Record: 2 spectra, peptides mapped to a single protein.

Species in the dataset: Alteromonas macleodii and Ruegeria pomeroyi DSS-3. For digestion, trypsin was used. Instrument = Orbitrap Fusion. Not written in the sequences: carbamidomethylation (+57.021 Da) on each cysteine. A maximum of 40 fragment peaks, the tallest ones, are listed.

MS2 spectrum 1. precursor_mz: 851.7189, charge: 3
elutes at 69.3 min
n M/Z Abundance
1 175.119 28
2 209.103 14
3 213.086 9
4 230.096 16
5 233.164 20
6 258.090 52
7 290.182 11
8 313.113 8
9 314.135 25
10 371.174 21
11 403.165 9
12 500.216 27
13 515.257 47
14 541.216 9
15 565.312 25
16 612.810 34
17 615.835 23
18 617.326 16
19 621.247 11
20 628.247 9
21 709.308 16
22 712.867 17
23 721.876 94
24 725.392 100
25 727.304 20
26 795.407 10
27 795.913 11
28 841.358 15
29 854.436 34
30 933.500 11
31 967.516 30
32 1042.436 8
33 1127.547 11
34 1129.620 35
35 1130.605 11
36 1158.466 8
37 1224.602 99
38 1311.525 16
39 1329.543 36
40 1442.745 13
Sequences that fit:
1. HAATCSVNSNDTAPCIEPLPQDR (prob. 0.99)
Peak identities:
m/z 175.12: y1
m/z 209.10: b2
m/z 230.10: int PC-CO
m/z 258.09: int PC
m/z 371.17: int PCI
m/z 403.17: int CIE
m/z 500.22: int PCIE
m/z 515.26: y4
m/z 541.22: b5
m/z 612.81: y10++
m/z 621.25: b12-NH3++
m/z 628.25: b6
m/z 709.31: b7-H2O
m/z 725.39: y6
m/z 841.36: b8
m/z 854.44: y7
m/z 967.52: y8
m/z 1042.44: b10
m/z 1127.55: y9
m/z 1224.60: y10
m/z 1311.53: b13-H2O
m/z 1329.54: b13

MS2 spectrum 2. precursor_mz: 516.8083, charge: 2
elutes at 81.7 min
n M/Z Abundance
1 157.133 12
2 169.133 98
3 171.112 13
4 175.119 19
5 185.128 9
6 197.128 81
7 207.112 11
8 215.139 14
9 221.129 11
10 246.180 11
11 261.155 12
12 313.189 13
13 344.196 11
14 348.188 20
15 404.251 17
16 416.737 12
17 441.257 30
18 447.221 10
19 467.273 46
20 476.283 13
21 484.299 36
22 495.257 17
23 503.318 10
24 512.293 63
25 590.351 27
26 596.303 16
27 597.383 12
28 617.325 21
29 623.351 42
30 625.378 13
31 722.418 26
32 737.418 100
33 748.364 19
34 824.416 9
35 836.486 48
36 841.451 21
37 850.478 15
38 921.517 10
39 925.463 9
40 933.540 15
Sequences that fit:
1. VPVFSVGTVK (prob. 0.99)
Peak identities:
m/z 169.13: a2
m/z 197.13: b2
m/z 246.18: y2
m/z 344.20: int PVF
m/z 404.25: y4
m/z 467.27: y9++
m/z 503.32: y5
m/z 590.35: y6
m/z 737.42: y7
m/z 836.49: y8
m/z 933.54: y9

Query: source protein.
Poly(3-hydroxyalkanoate) polymerase family protein (SPO0112, Q5LWS0, Ruegeria pomeroyi).

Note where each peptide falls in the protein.
HAATCSVNSNDTAPCIEPLPQDR (108-130), VPVFSVGTVK (496-505).

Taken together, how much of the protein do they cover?
Sequence coverage is 5% (33 of 613 residues).